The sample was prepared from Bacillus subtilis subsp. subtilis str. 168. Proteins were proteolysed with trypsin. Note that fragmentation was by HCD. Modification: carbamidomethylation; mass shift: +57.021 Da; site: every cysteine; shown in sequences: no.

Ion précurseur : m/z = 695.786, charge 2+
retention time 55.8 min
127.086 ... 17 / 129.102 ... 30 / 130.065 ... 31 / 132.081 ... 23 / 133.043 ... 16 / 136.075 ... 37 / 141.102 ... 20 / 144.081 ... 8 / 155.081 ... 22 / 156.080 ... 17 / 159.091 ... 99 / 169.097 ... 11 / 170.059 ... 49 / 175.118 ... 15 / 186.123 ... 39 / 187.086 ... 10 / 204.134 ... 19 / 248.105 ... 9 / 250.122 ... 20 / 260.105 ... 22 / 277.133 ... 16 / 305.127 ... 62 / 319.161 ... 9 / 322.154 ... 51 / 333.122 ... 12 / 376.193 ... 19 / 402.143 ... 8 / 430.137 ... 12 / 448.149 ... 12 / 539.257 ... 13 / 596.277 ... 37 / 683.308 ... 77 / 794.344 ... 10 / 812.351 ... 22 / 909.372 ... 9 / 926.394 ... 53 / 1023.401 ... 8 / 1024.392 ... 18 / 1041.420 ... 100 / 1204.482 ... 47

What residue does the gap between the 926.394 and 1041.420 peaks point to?
The separation is 115.026, consistent with aspartate (D) at residue mass 115.027.

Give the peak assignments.
y1 = 175.12; y3 = 376.19; y4 = 539.26; y5 = 596.28; y6 = 683.31; y7 = 812.35; y8 = 926.39; y9 = 1041.42; y10 = 1204.48; y7-H2O = 794.34; y8-NH3 = 909.37; y9-H2O = 1023.40; y9-NH3 = 1024.39; a2 = 322.15; imm. Y = 136.08; imm. W = 159.09

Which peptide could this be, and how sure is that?
WYDNESGYSNR
Match confidence: 99%

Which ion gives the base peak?
m/z 1041.420 is due to y9, that is, the last 9 residues (DNESGYSNR), charge 1+.